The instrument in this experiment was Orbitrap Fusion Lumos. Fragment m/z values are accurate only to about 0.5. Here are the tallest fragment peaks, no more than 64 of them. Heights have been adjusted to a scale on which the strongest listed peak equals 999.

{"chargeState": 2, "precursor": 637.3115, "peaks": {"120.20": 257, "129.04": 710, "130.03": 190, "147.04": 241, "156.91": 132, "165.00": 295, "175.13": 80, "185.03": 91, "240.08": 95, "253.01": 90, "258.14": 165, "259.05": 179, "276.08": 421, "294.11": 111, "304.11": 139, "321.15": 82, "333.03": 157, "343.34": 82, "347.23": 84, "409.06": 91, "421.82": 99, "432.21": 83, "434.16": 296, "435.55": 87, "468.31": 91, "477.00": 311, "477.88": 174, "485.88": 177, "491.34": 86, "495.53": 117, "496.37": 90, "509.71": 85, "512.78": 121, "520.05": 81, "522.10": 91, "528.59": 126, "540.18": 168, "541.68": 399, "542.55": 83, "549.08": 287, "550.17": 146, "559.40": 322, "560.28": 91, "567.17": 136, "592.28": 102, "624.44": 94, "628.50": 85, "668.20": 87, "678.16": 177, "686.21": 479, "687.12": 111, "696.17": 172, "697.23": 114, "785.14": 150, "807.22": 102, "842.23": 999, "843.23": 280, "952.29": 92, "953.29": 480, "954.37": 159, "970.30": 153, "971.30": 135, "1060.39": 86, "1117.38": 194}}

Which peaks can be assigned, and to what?
y1 = 147.04, y2 = 294.11, y4 = 567.17, y6 = 785.14, y7 = 842.23, y7^2 = 421.82, y9 = 1117.38, y9^2 = 559.40, b3 = 432.21, y2-H2O = 276.08, y4-H2O = 549.08, a1 = 129.04, parent-H2O^2 = 628.50, y7 isotope = 843.23

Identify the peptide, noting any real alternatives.
RQFGAFLC[+57.0215]M[+15.9949]K
Confidence in the match: 95%

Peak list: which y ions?
y1, y2, y4, y6, y7 and y9.

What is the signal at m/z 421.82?
It is y7^2 at m/z 421.82: the last 7 residues (GAFLCMK), charge 2+.

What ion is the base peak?
m/z 842.23 represents y7, namely the last 7 residues (GAFLCMK), charge 1+.

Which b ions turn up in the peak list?
b3.